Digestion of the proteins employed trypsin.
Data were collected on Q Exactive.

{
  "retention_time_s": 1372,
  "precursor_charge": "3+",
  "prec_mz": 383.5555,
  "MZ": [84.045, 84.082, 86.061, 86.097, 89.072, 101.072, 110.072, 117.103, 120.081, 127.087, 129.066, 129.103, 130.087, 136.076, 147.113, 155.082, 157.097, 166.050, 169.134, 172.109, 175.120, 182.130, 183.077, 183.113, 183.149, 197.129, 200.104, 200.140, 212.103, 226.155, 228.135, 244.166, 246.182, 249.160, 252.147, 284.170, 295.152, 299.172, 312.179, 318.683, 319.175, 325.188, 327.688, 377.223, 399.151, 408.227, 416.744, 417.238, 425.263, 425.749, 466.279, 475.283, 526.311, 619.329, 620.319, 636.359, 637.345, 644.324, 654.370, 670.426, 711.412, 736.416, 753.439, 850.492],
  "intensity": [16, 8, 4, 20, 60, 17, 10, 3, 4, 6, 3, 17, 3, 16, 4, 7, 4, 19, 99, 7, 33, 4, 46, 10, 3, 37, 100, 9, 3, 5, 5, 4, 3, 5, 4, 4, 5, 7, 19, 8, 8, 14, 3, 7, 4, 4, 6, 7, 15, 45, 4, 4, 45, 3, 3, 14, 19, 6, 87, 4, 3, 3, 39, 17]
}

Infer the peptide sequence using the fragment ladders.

The neutral mass is 1147.645 Da for the 3+ precursor at m/z 383.5555.

y ions in order from the C-terminus, measured from water plus a proton (19.018):
y1 175.120: +156.102 = R
y2 312.179: +137.059 = H
y3 425.263: +113.084 = L/I
y4 526.311: +101.048 = T
y5 654.370: +128.059 = Q
y6 753.439: +99.069 = V
y7 850.492: +97.053 = P
Step from the last y ion to MH+: 298.16 = an unread stretch

With a proton (1.007) as the starting point, the b ladder from the N-terminus reads:
b2 200.104: +199.097 = maybe A + Q; order not shown
b3 299.172: +99.068 = V

From these steps alone: (199.097 Da)VPVQTLHR. I and L are not distinguished.

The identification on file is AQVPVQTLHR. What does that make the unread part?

199.097 Da is AQ, whose residues add up to 199.096.
Calculated mass 1147.646 Da; observed 1147.645 Da.

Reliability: confident
Fragment annotation:
84.045 Q-NH3 immonium
86.097 L/I immonium
101.072 Q immonium
110.072 H immonium
169.134 internal VP-CO
172.109 a2
175.120 y1
183.077 b2-NH3
197.129 internal VP
200.104 b2
200.140 internal QV-CO
228.135 internal QV
284.170 y7+++
295.152 y2-NH3
299.172 b3
312.179 y2
318.683 y5-H2O++
319.175 y5-NH3++
325.188 internal QVP
327.688 y5++
377.223 y6++
416.744 y7-H2O++
417.238 y7-NH3++
425.263 y3
425.749 y7++
466.279 y8-H2O++
475.283 y8++
526.311 y4
636.359 y5-H2O
637.345 y5-NH3
654.370 y5
736.416 y6-NH3
753.439 y6
850.492 y7